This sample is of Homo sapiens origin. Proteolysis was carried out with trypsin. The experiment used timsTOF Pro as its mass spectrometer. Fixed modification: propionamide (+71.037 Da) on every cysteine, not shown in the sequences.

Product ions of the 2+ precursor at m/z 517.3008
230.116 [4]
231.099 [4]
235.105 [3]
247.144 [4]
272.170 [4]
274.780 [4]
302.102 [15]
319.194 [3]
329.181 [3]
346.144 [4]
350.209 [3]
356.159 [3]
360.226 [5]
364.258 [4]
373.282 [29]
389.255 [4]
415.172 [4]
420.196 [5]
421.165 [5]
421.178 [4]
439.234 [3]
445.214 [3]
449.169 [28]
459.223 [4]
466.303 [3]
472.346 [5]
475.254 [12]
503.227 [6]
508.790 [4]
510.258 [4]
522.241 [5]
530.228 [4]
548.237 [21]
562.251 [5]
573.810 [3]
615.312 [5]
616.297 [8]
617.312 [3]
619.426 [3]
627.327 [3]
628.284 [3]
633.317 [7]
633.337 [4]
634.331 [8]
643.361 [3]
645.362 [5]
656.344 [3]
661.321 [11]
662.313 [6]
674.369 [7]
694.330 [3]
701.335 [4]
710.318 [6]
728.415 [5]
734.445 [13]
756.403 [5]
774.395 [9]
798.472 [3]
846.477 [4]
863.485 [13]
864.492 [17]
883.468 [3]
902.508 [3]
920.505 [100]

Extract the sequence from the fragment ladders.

The precursor at m/z 517.3008 with charge 2+ has a neutral mass of 1032.587 Da.

Here is the y series, read from the C-terminus and starting from water plus a proton (19.018):
y 373.282: +354.264 = an unread stretch
y 472.346: +99.064 = V
y 619.426: +147.080 = F
y 734.445: +115.019 = D
y 863.485: +129.040 = E
y 920.505: +57.020 = G
The last y ion falls 113.09 short of MH+, which corresponds to L/I

From a start of one proton (1.007), the b ions read from the N-terminal end:
b 562.251: +561.244 = an unread stretch
b 661.321: +99.070 = V
b 774.395: +113.074 = L/I
From the last b ion up to MH+ less water: 241.19 = a gap that may be K + L/I (this step gives no order)

So far the sequence reads LGEDFVL<gap 241.19>, with masses in place of the unread parts. L is written for L/I.

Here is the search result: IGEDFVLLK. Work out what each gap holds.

241.19: LK, 241.179 by calculation
The whole peptide comes to 1032.586 Da, against 1032.587 measured.

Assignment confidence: secure, 99%
Peak identities: 247.144 = int. FV | 360.226 = int. FVL | 373.282 = y3 | 449.169 = int. GEDF | 472.346 = y4 | 475.254 = int. DFVL | 508.790 = precursor-NH3++ | 562.251 = b5 | 619.426 = y5 | 661.321 = b6 | 734.445 = y6 | 756.403 = b7-H2O | 774.395 = b7 | 846.477 = y7-NH3 | 863.485 = y7 | 902.508 = y8-H2O | 920.505 = y8